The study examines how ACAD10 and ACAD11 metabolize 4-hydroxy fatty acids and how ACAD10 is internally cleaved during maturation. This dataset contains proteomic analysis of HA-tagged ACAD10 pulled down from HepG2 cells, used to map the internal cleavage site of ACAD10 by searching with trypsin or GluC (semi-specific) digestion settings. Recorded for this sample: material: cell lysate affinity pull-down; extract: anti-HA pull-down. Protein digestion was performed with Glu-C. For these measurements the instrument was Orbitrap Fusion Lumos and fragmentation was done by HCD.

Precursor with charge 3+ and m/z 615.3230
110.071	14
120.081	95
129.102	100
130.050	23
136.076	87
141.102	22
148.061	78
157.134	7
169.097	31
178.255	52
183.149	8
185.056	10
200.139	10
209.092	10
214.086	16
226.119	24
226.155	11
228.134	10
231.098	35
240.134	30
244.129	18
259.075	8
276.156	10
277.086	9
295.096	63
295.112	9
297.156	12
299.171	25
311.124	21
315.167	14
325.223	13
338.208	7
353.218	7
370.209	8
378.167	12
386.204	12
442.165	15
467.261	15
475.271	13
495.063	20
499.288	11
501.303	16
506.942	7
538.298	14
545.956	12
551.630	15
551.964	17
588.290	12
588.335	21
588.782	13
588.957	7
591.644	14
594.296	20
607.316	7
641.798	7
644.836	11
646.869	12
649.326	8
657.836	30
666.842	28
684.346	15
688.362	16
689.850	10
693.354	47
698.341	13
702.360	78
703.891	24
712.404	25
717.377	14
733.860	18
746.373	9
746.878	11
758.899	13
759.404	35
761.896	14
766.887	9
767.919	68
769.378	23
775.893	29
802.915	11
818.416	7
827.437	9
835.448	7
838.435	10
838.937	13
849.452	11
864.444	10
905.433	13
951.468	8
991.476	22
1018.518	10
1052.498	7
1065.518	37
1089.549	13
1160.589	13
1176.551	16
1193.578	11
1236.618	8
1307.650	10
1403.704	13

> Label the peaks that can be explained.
{"y1 +E": 148.061, "y2 +K": 276.156, "y4 +PK": 501.303, "y5 +S": 588.335, "y6 +E": 717.377, "y7 +F": 864.444, "y10 +GGS": 1065.518, "y11 +Q": 1193.578, "y14 2+ +NAI": 746.373, "y15 2+ +I": 802.915, "y16 2+ +A": 838.435, "y17 3+ +P": 591.644, "b2 +AP": 169.097, "b3 +A": 240.134, "b4 +I": 353.218, "b5 +N": 467.261, "b6 +A": 538.298, "y1-H2O": 130.050, "y9-NH3": 991.476, "y11-NH3": 1176.551, "y11-H2O 2+": 588.290, "y11-NH3 2+": 588.782, "a2": 141.102, "a4": 325.223, "int. AIN": 299.171, "int. AINA": 370.209, "Imm-F": 120.081, "y14 2+ M+1": 746.878, "y16 2+ M+1": 838.937}

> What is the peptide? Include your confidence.
#1 APAINAIQGGSFESPKKE [confident]